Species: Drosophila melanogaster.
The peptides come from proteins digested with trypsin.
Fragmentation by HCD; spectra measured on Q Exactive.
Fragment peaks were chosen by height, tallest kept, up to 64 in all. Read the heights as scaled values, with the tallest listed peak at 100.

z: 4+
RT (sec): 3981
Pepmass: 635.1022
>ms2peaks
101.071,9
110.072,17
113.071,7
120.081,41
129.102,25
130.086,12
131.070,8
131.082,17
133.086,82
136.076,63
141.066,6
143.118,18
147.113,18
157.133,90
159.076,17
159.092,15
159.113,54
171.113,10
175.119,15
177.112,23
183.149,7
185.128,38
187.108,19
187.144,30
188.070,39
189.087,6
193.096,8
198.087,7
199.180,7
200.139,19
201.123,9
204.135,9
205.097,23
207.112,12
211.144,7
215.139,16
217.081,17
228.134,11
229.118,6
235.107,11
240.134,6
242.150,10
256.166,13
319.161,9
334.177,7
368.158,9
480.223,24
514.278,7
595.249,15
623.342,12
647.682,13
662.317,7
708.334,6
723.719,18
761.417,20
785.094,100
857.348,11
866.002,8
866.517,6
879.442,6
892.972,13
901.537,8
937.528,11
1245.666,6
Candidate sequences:
* AIALLDRPVVTRPEAQVIDMSSR | 90%
PTMs: none
Formula: C109H189N33O34S
Mass error: +0.1 ppm
Matched intensity: 32%
From protein: Cytokine-like nuclear factor N-PAC (Ndf, Q8T079)
Species: Drosophila melanogaster
Neutral mass: 2536.380 Da
Termini: one end was not made by the enzyme
Residues whose order the peaks leave open: A1-I2, L5-D6, P8-Q16, M20-S22
Assigned peaks: {"175.119": "y1", "480.223": "y4", "595.249": "y5", "708.334": "y6", "892.972": "y16^2+", "647.682": "y17^3+", "723.719": "y19^3+", "761.417": "y20^3+", "785.094": "y21^3+", "185.128": "b2", "256.166": "b3", "866.002": "b16^2+", "157.133": "a2", "101.071": "Imm-Q"}